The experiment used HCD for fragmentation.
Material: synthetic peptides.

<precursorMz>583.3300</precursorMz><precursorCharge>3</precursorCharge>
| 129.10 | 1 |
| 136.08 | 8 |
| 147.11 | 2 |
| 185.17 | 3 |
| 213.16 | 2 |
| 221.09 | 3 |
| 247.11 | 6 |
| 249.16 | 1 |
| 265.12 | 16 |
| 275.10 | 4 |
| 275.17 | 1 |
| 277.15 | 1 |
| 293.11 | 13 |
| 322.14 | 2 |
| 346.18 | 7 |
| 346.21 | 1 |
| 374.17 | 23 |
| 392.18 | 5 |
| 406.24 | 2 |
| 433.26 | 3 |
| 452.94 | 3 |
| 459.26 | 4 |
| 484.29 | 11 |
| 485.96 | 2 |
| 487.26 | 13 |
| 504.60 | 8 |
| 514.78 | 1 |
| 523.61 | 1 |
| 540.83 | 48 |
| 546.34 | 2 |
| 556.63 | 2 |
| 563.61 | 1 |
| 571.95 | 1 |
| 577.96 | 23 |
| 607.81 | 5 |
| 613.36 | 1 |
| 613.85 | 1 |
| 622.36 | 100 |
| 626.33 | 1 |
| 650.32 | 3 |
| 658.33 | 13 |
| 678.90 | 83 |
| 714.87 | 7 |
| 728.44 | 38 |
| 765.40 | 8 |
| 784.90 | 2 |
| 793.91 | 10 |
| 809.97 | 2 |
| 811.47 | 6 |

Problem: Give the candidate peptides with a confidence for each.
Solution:
* EYVLYLRPTGPLAQK: 99%

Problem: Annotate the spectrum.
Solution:
622.36: y11++
678.90: y12++
540.83: y10++
728.44: y13++
374.17: b3-H2O+
265.12: a2+
293.11: b2+
487.26: b4-H2O+
484.29: y9++
136.08: Imm-Y
811.47: y8+
392.18: b3+
275.10: b2-H2O+
452.94: y12+++
433.26: YLR internal
650.32: b5-H2O+
185.17: VL-CO internal
213.16: VL internal
147.11: y1+
485.96: y13+++
546.34: LYLR internal
406.24: y8++
809.97: y14++
613.36: y6+
613.85: y11-NH3++
249.16: LY-CO internal
129.10: y1-H2O+
275.17: y2+
277.15: LY internal
346.21: y3+